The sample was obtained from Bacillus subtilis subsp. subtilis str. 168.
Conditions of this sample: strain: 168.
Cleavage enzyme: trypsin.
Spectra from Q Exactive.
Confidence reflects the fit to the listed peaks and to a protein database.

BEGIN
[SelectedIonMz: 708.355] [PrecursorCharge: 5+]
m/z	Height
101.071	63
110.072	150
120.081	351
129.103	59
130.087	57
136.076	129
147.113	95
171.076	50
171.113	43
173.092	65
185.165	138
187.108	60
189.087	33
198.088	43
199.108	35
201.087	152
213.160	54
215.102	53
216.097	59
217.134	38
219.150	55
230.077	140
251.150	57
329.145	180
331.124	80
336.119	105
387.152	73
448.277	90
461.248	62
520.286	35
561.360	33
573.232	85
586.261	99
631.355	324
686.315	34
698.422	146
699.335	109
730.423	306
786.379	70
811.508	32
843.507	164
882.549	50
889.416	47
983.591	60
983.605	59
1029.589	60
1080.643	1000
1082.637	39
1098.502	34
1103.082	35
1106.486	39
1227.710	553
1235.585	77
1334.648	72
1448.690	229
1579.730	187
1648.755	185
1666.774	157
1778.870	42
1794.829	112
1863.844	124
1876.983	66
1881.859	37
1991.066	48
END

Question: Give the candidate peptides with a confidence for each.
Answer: GDYIHLSPNTHVNMSQSTNDVFPTAIHISTLK (confidence 99%)

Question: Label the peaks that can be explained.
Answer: imm Q at 101.071; imm H at 110.072; imm F at 120.081; y1-H2O at 129.103; y1-NH3 at 130.087; imm Y at 136.076; y1 at 147.113; int. ST-H2O at 171.076; int. PT-CO at 171.113; int. TA at 173.092; int. DV-CO at 187.108; int. ST at 189.087; int. NT-H2O at 198.088; int. PT at 199.108; int. DV at 215.102; int. NT at 216.097; int. ND at 230.077; int. IH at 251.150; int. NDV at 329.145; int. TND at 331.124; b3 at 336.119; y4 at 448.277; int. PTAIH at 520.286; y5 at 561.360; b5 at 586.261; y6 at 698.422; b7 at 786.379; y7 at 811.508; y8 at 882.549; b16-NH3(2+) at 889.416; y9 at 983.591; y10 at 1080.643; b20(2+) at 1106.486; y11 at 1227.710; b11 at 1235.585; b12 at 1334.648; b13 at 1448.690; b14 at 1579.730; b15-H2O at 1648.755; b15 at 1666.774; b16 at 1794.829; b17-H2O at 1863.844; b17 at 1881.859

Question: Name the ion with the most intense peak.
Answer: The peak at m/z 1080.643 comes from y10, that is, the last 10 residues (PTAIHISTLK), charge 1+.

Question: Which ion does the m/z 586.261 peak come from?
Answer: The peak at m/z 586.261 is b5: the first 5 residues (GDYIH), charge 1+.

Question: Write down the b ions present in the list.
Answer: b3, b5, b7, b11, b12, b13, b14, b15, b16, b17 and b20.